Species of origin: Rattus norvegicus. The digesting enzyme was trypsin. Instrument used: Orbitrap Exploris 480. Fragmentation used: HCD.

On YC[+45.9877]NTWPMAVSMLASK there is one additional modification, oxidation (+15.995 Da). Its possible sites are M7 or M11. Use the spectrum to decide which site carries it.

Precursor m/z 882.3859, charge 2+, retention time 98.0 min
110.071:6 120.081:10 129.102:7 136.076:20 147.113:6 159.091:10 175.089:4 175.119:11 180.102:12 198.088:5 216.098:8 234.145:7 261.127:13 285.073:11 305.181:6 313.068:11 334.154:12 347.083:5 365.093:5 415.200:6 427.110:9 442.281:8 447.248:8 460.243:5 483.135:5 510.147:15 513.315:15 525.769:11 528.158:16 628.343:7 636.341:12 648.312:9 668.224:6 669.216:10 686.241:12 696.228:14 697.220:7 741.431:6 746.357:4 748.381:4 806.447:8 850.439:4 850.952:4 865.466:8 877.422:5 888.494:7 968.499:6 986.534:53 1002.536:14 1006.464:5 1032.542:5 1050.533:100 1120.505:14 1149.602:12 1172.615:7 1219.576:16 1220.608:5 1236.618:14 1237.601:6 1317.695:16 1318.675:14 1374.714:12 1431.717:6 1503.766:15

Site = M7; peptide = YC[+45.9877]NTWPM[+15.9949]AVSMLASK. On the basis of y6 at 636.341 and y8 at 806.447, the site that fits is M7, not M11.

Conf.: confident
Fragment assignments: y1 at 147.113, y2 at 234.145, y3 at 305.181, y6 at 636.341, y8 at 806.447, y10 at 1050.533, y10 2+ at 525.769, y11 at 1236.618, b2 at 313.068, b3 at 427.110, b4 at 528.158, y1-H2O at 129.102, y10-CH4SO at 986.534, y11-CH4SO at 1172.615, y11-NH3 at 1219.576, b4-H2O at 510.147, b5-H2O at 696.228, b5-NH3 at 697.220, a2 at 285.073, int. NT-H2O at 198.088, int. NT at 216.098, int. C[+45.9877]NT-H2O at 347.083, int. C[+45.9877]NT at 365.093, int. PM[+15.9949]AV at 415.200, immonium Y at 136.076, immonium W at 159.091